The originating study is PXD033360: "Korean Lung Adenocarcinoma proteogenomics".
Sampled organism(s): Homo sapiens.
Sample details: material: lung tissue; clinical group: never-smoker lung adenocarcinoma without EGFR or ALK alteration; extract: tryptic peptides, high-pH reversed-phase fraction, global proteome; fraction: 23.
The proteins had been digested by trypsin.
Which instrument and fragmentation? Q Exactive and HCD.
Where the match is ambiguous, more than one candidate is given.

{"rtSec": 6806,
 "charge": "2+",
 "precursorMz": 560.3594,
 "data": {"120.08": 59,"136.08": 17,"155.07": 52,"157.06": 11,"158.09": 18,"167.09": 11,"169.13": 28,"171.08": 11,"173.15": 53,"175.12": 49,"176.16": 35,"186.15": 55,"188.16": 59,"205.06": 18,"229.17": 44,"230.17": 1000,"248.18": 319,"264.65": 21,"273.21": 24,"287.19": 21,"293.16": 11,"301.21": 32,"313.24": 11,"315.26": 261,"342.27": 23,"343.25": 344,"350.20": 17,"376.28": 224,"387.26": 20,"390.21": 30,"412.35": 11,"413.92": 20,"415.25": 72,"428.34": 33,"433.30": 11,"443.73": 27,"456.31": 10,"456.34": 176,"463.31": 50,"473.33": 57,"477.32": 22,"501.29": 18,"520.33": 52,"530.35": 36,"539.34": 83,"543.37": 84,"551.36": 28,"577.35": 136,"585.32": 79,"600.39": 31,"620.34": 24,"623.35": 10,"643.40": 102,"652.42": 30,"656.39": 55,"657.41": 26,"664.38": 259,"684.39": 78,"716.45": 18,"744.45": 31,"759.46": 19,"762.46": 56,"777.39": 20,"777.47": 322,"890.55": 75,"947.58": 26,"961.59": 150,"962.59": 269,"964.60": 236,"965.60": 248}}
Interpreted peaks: y1 +K[TMT6plex] = 376.28; y2 +S = 463.31; y3 +G = 520.33; y4 +G = 577.35; y5 +S = 664.38; y6 +L = 777.47; b1 +[TMT6plex]-I = 343.25; b2 +L = 456.34; b3 +S = 543.37; b4 +G = 600.39; b5 +G = 657.41; b6 +S = 744.45; y6-H2O = 759.46; a1 = 315.26; a2 = 428.34; a6 = 716.45; parent-H2O²⁺ = 551.36; tag ion = 230.17
Rank 1: [TMT6plex]-ILSGGSK[TMT6plex], probability 0.99
Modified residues: a TMT 6/10/11-plex tag on the N-terminus and a TMT 6/10/11-plex tag on K7 | Matched intensity: 52% | Source protein: Hemicentin-1 (HMCN1, Q96RW7) | Location: 3202-3208 | Protein's organism: Homo sapiens | Residues whose order the peaks leave open: none